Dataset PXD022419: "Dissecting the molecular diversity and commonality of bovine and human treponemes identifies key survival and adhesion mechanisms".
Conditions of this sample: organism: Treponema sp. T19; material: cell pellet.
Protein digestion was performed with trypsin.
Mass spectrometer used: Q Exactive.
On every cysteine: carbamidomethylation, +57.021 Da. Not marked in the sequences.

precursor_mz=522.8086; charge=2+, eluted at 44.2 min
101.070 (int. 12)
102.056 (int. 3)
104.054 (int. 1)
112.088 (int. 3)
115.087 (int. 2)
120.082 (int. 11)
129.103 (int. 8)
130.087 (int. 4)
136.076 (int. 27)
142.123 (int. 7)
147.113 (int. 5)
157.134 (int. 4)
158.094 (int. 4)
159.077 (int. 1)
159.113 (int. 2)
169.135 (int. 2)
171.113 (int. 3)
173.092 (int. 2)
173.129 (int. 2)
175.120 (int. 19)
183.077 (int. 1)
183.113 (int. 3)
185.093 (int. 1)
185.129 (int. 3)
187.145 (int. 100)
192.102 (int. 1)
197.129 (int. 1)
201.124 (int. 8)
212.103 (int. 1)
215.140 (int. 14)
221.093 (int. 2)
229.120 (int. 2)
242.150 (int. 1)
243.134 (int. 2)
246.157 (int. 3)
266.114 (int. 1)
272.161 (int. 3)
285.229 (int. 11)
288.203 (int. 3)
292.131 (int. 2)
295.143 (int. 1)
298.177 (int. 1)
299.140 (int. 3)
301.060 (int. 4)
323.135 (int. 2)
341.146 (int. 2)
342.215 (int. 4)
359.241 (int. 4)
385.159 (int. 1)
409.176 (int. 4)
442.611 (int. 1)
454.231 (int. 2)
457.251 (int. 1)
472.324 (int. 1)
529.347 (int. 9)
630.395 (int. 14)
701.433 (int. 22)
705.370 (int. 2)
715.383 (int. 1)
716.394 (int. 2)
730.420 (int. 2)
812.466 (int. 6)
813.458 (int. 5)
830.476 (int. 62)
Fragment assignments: 187.145: a2 | 830.476: y8 | 701.433: y7 | 175.120: y1 | 630.395: y6 | 215.140: b2 | 529.347: y5 | 812.466: y8-H2O | 813.458: y8-NH3 | 157.134: int(LA-CO) | 158.094: y1-NH3 | 359.241: y3 | 342.215: y3-NH3 | 185.129: int(LA) | 102.056: immonium E | 272.161: int(TGL) | 171.113: int(GL) | 112.088: immonium R-NH3 | 246.157: y2 | 173.092: int(AT) | 243.134: int(IE) | 472.324: y4 | 159.077: int(TG) | 197.129: b2-H2O
Putative peptide: TIEATGLLAR (0.99)
PTMs: none | Precursor error: +4.9 ppm | Share of listed intensity explained: 66% | Backbone bonds with an ion: 8 of 9 | Protein match: Peptide deformylase (def, A0AA87NKQ4) | Position in protein: 116-125